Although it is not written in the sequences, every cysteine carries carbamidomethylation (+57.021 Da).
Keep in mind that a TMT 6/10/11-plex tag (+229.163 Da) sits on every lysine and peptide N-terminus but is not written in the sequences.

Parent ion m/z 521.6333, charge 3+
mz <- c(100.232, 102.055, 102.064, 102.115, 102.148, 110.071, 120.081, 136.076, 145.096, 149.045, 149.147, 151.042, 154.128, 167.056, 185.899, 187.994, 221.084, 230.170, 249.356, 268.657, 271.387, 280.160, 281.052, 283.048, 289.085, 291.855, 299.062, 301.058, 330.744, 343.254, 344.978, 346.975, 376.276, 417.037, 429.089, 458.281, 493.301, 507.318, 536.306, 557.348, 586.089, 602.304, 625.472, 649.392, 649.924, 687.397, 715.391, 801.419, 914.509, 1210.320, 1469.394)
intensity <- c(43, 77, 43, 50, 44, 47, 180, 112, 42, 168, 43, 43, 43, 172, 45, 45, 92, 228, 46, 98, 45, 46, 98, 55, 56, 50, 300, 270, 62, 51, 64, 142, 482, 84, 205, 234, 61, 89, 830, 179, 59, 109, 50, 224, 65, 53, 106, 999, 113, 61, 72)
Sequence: IDVEDILCK
Conf.: very high, 99%
Alternative assignments: none in contention
Mods: only the fixed ones
Chemical formula: C63[13C]8H121N13[15N]2O21S
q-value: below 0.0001
Neutral mass: 1561.878 Da
What each peak is:
102.055	imm E
230.170	whole tag
268.657	y2++
343.254	b1
376.276	y1
458.281	b2
536.306	y2
557.348	b3
602.304	y8-NH3++
649.392	y3
801.419	b5
914.509	b6

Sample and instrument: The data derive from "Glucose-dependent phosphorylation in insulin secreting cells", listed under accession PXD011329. Sample from Rattus norvegicus. Sample details: strain: INS-1E; material: cell lysate; medium: Krebs-Ringer bicarbonate HEPES buffer; multiplexed conditions: high glucose 16.7 mM and low glucose 2.5 mM at 5, 30 and 60 min. Protease used: trypsin. Instrument of acquisition: LTQ Orbitrap Elite.